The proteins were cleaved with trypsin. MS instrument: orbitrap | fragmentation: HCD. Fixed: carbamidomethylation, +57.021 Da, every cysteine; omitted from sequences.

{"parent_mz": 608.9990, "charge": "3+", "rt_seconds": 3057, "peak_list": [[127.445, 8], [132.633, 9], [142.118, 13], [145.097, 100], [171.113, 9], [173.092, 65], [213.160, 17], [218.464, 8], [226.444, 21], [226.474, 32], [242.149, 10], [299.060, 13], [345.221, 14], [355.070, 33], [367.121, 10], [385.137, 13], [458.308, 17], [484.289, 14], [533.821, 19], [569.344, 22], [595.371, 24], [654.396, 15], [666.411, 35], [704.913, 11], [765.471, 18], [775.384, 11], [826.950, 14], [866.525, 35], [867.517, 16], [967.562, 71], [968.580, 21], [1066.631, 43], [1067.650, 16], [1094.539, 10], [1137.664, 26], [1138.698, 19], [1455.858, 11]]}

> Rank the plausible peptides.
TAEDTGLAVTTVAHLLGR, probability 99%

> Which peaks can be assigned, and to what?
145.10 a2+, 967.56 y9+, 173.09 b2+, 1066.63 y10+, 666.41 y6+, 866.53 y8+, 1137.66 y11+, 595.37 y5+, 569.34 y11++, 533.82 y10++, 765.47 y7+, 458.31 y4+, 654.40 y13++, 826.95 y16++, 484.29 y9++, 345.22 y3+, 704.91 y14++, 242.15 internal-GLA, 171.11 internal-GL

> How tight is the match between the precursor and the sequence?
The theoretical value, m/z 608.9987, yields a relative error of +0.6 ppm.

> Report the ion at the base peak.
The peak at m/z 145.097 is a2+: the first 2 residues (TA), charge 1+, minus CO.